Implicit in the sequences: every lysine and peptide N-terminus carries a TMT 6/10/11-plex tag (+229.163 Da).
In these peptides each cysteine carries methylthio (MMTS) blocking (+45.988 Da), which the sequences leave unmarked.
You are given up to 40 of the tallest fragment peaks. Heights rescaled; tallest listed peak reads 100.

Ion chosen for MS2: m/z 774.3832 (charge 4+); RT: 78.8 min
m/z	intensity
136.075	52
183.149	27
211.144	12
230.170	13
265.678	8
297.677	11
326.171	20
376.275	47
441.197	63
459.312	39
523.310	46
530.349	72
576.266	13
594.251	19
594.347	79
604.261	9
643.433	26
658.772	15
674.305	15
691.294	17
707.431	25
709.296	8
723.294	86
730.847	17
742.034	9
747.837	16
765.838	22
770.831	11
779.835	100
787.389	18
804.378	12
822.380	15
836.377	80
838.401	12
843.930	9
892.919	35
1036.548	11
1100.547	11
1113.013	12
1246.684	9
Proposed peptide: RS[+79.9663]LGDM[+15.9949]SDEELLLPIDDYLAM[+15.9949]K
Confidence in the match: 0.60
Other candidates: RSLGDM[+15.9949]S[+79.9663]DEELLLPIDDYLAM[+15.9949]K - 0.35
The fragments leave the site open.
Organism: Mus musculus | Observed mass: 3093.504 Da
Peak annotations, taking the likeliest candidate: {"imm. Y": 136.075, "LP-CO internal": 183.149, "LP internal": 211.144, "cleaved tag": 230.170, "y(3)-CH4SO 2+": 265.678, "y(3) 2+": 297.677, "PID internal": 326.171, "y(1)": 376.275, "PIDD internal": 441.197, "y(2)-CH4SO": 459.312, "y(2)": 523.310, "y(3)-CH4SO": 530.349, "b(8) 2+": 594.251, "y(3)": 594.347, "PIDDY internal": 604.261, "y(4)-CH4SO": 643.433, "b(9) 2+": 658.772, "b(10)-H3PO4 2+": 674.305, "y(4)": 707.431, "b(10) 2+": 723.294, "b(11)-H3PO4 2+": 730.847, "b(11)-H2O 2+": 770.831, "b(11) 2+": 779.835, "b(12)-H3PO4 2+": 787.389, "b(12) 2+": 836.377, "b(5)": 838.401, "b(13)-H3PO4 2+": 843.930, "b(13) 2+": 892.919, "y(7)-CH4SO": 1036.548, "y(7)": 1100.547, "b(17) 2+": 1113.013, "y(9)-CH4SO": 1246.684}

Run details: Taxonomy: Mus musculus. Sample details: strain: C57BL/6J; material: quadriceps muscle; extract: TiO2 phosphopeptide enrichment (acetyl-lysine flow-through); sex: female; mixed groups: young, aged, aged + Corylin, pooled reference. Proteins were proteolysed with trypsin. For these measurements the instrument was Orbitrap Fusion Lumos.